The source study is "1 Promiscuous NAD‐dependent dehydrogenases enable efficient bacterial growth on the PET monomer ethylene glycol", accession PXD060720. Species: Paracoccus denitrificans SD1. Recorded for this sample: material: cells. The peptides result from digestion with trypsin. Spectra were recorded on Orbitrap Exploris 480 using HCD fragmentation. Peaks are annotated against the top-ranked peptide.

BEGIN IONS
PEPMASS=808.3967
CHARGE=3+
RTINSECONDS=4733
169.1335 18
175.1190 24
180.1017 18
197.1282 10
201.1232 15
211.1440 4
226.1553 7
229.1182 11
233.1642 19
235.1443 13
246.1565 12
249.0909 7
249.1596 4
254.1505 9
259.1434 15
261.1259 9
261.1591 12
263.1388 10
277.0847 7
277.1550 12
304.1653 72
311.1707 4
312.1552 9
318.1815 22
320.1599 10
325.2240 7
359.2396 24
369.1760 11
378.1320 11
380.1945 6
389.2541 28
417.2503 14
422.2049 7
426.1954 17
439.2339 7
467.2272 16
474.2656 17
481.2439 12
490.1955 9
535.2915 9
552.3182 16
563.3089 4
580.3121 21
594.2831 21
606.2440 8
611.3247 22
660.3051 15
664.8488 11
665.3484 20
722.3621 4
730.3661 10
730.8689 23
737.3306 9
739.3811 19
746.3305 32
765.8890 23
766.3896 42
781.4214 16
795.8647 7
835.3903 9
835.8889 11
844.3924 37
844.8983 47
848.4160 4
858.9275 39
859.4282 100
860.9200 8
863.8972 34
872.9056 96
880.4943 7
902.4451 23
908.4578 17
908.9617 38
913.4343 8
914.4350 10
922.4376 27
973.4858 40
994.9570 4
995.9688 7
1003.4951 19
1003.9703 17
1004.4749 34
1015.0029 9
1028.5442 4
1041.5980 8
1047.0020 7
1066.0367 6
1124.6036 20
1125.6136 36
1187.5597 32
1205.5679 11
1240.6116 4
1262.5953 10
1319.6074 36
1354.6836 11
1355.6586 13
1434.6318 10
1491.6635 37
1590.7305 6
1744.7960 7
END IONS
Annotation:
y_1 +R	175.1190
y_2 +A	246.1565
y_3 +L	359.2396
y_4 +D	474.2656
y_5 +H	611.3247
y_6 +Q	739.3811
y_7 +Y	902.4451
y_8 +T	1003.4951
y_9 +W[Oxidation]	1205.5679
y_10 +G	1262.5953
y_11 +G	1319.6074
y_11^2+	660.3051
y_12 +D	1434.6318
y_13 +G	1491.6635
y_13^2+	746.3305
y_14 +V	1590.7305
y_14^2+	795.8647
y_15^2+ +P	844.3924
y_16 +G	1744.7960
y_16^2+	872.9056
y_17^2+ +V	922.4376
y_18^2+ +Y	1003.9703
b_3 +VGF	304.1653
b_4 +I	417.2503
b_5 +Y	580.3121
y_6-NH3	722.3621
y_9-H2O	1187.5597
y_9-H2O^2+	594.2831
y_13-H2O^2+	737.3306
y_15-H2O^2+	835.3903
y_15-NH3^2+	835.8889
y_16-H2O^2+	863.8972
y_17-H2O^2+	913.4343
y_18-H2O^2+	994.9570
a_4	389.2541
a_5	552.3182
PV-CO internal	169.1335
PV internal	197.1282
DL-CO internal	201.1232
DL internal	229.1182
FI-CO internal	233.1642
YV-CO internal	235.1443
IY-CO internal	249.1596
VGP internal	254.1505
FI internal	261.1591
YV internal	263.1388
IY internal	277.1550
GPVG internal	311.1707
GFI internal	318.1815
YVG internal	320.1599
PVGD internal	369.1760
PVGDG internal	426.1954
GFIY internal	481.2439
y_15^2+ 13C	844.8983
y_18^2+ 13C	1004.4749
Rank 1: VGFIYVGPVGDGGW[Oxidation]TYQHDLAR - 0.90
Modifications: oxidation on W14
Formula: C112H159N29O32
Error: -1.0 ppm
Intensity explained: 61%
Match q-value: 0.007
Organism: Paracoccus denitrificans
Measured neutral mass: 2422.168 Da
Order not fixed by the main ion series: V1-F3